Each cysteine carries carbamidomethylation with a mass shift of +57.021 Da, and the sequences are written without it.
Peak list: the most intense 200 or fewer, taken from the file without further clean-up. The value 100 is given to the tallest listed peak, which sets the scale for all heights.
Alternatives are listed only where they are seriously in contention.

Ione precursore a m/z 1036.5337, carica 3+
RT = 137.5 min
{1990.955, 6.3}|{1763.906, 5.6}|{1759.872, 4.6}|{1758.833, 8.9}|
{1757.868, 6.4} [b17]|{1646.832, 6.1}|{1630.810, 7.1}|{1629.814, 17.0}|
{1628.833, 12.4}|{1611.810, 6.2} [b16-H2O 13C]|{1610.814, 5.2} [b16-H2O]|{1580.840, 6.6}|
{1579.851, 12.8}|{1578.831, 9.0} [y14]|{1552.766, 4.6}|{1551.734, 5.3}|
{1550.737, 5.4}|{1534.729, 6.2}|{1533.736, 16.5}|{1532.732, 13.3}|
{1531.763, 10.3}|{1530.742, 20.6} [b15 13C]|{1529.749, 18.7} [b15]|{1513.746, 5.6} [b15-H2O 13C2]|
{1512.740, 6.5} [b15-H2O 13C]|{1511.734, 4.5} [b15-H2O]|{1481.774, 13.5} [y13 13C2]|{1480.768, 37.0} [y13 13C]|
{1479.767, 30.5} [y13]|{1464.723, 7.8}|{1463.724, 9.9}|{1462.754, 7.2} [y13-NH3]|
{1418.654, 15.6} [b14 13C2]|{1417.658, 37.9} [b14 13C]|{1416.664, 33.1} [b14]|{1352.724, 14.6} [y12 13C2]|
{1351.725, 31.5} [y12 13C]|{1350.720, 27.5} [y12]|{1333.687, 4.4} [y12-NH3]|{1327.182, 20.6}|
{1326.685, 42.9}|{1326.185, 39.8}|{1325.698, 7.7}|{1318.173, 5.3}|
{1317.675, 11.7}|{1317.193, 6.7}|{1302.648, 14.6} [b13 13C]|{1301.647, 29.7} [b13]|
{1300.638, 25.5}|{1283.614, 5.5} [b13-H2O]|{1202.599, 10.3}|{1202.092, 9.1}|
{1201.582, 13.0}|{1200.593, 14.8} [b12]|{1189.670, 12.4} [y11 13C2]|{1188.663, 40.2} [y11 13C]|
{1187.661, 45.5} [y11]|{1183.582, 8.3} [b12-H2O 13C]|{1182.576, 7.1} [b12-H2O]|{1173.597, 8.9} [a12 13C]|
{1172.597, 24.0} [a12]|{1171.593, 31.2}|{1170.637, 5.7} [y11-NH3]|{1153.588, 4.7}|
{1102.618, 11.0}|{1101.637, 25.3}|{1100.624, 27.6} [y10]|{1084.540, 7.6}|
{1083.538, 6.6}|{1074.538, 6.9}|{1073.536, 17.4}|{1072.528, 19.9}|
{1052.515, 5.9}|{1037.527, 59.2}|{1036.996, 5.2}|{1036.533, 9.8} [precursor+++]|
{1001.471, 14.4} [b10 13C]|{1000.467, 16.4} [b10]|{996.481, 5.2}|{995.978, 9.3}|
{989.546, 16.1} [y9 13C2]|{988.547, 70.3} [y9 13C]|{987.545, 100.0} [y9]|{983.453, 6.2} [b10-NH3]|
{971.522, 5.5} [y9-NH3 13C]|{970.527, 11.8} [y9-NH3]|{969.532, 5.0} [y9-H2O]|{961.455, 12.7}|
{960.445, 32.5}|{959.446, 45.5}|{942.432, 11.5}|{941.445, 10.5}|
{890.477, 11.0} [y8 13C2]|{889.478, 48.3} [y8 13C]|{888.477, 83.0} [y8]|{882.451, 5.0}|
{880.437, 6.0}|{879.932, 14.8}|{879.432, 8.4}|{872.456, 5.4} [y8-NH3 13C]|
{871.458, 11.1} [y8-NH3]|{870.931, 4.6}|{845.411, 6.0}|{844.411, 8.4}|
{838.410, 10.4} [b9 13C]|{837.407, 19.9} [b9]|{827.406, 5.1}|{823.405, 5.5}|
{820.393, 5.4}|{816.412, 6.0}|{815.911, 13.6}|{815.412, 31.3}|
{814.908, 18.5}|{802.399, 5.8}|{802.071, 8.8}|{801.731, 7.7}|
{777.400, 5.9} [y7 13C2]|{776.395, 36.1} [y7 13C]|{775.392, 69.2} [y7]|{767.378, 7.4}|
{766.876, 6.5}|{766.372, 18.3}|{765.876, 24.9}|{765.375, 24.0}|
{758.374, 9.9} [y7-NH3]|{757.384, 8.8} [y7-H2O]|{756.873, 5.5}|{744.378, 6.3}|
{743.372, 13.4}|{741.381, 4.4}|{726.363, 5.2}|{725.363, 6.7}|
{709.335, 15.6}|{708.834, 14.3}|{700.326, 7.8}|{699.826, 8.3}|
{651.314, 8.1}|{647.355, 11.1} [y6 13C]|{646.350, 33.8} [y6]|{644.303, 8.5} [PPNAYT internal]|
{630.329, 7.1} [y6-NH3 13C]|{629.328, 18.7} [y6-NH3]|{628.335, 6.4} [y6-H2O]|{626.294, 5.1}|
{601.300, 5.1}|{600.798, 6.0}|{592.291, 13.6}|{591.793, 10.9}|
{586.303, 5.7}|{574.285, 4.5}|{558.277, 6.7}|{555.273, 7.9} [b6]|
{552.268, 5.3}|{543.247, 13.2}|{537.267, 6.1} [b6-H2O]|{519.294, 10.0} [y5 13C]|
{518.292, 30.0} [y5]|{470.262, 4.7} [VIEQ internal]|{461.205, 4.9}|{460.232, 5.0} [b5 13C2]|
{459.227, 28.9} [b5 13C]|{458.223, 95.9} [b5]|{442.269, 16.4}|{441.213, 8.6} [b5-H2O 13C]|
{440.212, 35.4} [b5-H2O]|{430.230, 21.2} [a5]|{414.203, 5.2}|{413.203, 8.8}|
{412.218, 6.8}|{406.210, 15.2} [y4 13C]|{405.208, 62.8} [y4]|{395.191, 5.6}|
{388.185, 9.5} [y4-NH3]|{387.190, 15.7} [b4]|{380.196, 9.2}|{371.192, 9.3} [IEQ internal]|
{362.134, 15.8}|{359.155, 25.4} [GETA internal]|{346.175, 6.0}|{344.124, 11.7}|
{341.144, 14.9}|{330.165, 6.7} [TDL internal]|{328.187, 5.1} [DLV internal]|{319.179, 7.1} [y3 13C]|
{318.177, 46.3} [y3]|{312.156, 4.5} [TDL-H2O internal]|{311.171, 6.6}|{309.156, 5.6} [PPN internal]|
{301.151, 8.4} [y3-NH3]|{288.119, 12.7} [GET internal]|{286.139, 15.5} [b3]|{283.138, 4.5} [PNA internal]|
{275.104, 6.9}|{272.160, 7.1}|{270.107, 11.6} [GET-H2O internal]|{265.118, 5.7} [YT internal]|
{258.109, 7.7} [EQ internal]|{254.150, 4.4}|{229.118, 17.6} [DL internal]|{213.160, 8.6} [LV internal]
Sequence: VGETAPPNAYTVTDLVEYSIVIEQLSNGK
Assignment confidence: almost certain, 99%
Competing matches: none in contention
Theoretical neutral mass: 3106.5710 Da
Precursor mass error: +2.7 ppm
Intensity explained: 59%
Source protein: Dolichyl-diphosphooligosaccharide--protein glycosyltransferase 48 kDa subunit (Ddost, G3H9T1)
Order taken from the database: V1-E3, P7-A9, T11-V12, N27-K29

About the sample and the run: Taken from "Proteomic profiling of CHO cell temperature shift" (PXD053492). The analysed material came from Cricetulus griseus. Sample details: strain: CHO-K1 (monoclonal antibody producing); material: cells; medium: SFM-II; treatment: 37 °C (no shift). The sample was digested using trypsin. Instrument: Orbitrap Eclipse (fragmentation by HCD).